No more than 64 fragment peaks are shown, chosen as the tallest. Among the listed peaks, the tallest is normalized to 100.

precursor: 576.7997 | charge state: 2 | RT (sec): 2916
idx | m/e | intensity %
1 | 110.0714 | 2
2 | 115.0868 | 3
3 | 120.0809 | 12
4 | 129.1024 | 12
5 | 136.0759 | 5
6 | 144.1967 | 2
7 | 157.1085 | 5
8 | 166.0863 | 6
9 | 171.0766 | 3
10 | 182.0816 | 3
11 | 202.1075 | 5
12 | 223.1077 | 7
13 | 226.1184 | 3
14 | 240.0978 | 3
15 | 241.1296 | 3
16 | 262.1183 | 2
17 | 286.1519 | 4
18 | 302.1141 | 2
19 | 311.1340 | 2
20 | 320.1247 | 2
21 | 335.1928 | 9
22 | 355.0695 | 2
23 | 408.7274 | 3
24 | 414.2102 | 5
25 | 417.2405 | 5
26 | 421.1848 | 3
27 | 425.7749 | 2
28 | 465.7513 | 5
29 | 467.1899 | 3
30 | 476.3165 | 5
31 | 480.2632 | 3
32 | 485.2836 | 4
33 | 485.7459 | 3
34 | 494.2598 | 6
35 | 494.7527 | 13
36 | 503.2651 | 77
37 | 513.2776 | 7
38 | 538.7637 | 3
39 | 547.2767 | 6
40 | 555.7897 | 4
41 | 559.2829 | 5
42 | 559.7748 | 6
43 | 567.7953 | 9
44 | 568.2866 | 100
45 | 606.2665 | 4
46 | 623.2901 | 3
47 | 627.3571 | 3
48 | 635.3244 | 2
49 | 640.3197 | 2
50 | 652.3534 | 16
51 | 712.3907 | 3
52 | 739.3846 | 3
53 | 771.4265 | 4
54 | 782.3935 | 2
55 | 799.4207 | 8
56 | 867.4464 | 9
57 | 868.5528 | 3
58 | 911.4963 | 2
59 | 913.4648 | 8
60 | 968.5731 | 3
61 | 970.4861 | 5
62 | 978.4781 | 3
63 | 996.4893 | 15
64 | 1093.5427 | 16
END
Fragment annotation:
166.0863,y(1) +F
223.1077,y(2) +G
640.3197,y(5) +RFN
739.3846,y(6) +V
867.4464,y(7) +Q
996.4893,y(8) +E
286.1519,b(2) +RE
414.2102,b(3) +Q
513.2776,b(4) +V
335.1928,b(5)^2 +R
408.7274,b(6)^2 +F
465.7513,b(7)^2 +N
494.2598,b(8)^2 +G
320.1247,y(3)-NH3
467.1899,y(4)-NH3
623.2901,y(5)-NH3
978.4781,y(8)-H2O
652.3534,b(5)-NH3
799.4207,b(6)-NH3
913.4648,b(7)-NH3
970.4861,b(8)-NH3
485.7459,b(8)-NH3^2
485.2836,a(4)
567.7953,p-H2O^2
568.2866,p-NH3^2
262.1183,int FN
120.0809,F immonium
Interpretation: REQVRFNGF (0.99)
Formula: C51H77N17O14
Cleavages seen: 8 of 8
Protein match: Membrane-bound transcription factor site-2 protease (MBTPS2, O43462)
Residues: 181-189
Species: Homo sapiens
Residues the ladder does not order: none

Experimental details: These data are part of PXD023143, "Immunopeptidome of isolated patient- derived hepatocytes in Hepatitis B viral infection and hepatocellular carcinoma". This sample is of Homo sapiens origin. Conditions of this sample: extract: HLA-I bound peptides (immunoprecipitation). Data were acquired on peptides that had not been treated with a protease. Note that the data were acquired on Orbitrap Fusion Lumos with HCD fragmentation.